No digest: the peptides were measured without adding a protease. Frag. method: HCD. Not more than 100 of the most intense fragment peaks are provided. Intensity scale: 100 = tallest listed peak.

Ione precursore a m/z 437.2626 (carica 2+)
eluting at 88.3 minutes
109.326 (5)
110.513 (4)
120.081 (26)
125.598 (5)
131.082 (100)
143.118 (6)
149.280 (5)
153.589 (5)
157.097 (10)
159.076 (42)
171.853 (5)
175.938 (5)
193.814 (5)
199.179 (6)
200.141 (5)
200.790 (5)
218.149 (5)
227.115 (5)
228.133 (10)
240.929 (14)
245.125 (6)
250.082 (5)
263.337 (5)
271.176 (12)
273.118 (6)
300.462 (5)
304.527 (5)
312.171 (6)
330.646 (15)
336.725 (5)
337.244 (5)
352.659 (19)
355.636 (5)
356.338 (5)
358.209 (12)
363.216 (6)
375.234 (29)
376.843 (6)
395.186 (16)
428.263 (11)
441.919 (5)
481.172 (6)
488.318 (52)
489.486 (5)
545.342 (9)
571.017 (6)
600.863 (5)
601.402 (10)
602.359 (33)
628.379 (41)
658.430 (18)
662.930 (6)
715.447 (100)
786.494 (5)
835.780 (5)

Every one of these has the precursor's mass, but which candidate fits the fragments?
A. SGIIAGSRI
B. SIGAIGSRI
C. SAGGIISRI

C; SAGGIISRI.

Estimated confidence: 0.99
Peak identities: 375.234 is y3, 488.318 is y4, 601.402 is y5, 658.430 is y6, 715.447 is y7, 159.076 is b2, 273.118 is b4, 271.176 is y2-17, 358.209 is y3-17, 131.082 is a2, 245.125 is a4, 228.133 is internal GGI